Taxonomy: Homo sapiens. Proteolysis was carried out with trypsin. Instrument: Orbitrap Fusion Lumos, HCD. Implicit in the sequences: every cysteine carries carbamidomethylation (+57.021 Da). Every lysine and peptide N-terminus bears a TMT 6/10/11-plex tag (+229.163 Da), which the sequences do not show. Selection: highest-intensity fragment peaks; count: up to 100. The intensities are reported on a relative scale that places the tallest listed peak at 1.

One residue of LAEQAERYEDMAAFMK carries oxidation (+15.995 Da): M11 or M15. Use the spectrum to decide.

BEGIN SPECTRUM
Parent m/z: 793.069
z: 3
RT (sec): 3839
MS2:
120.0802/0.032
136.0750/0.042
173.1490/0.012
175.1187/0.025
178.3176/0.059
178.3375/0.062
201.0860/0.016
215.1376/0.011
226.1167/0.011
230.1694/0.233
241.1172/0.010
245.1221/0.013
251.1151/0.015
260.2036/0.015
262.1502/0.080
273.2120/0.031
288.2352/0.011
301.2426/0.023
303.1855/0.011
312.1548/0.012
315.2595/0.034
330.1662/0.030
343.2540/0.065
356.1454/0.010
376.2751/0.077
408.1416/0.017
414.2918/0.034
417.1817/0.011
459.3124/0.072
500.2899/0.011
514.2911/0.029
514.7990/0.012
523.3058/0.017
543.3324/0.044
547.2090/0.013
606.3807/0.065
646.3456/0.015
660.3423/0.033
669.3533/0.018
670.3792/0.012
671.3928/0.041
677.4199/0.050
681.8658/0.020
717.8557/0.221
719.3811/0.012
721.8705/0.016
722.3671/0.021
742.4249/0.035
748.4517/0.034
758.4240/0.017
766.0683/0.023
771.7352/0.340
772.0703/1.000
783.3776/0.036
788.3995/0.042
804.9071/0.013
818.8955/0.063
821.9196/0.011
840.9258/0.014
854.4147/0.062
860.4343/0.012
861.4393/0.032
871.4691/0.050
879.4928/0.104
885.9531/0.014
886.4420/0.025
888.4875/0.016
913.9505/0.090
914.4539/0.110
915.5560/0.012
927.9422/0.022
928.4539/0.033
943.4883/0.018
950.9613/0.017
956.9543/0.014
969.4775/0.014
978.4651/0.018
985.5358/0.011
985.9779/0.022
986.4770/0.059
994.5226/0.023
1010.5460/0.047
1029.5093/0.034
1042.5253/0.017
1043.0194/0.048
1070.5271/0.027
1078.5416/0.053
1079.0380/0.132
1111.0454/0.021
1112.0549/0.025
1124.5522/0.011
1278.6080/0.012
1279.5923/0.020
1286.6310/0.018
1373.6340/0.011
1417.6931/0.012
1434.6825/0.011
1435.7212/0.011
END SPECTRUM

Ion evidence (b11^2 at 783.3776, b12^2 at 818.8955 and b13^2 at 854.4147) fits M15, not M11. The modification resides on M15; written in full, LAEQAERYEDMAAFM[+15.9949]K.

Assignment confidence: 0.99
Assignments: 771.74 [prec-CH4SO^3], 230.17 [tag ion], 717.86 [b10^2], 879.49 [y6-CH4SO], 376.28 [y1], 459.31 [y2-CH4SO], 343.25 [b1], 606.38 [y3-CH4SO], 818.90 [b12^2], 854.41 [b13^2], 871.47 [b6], 677.42 [y4-CH4SO], 1010.55 [b7-NH3], 543.33 [b3], 136.08 [imm. Y], 671.39 [b4], 783.38 [b11^2], 742.42 [b5], 315.26 [a1], 414.29 [b2], 748.45 [y5-CH4SO], 660.34 [b9^2], 120.08 [imm. F], 514.29 [b7^2], 994.52 [y7-CH4SO], 927.94 [b14^2], 1286.63 [y9-CH4SO], 943.49 [y6], 523.31 [y2], 408.14 [int YED], 1417.69 [b10-NH3], 670.38 [y3]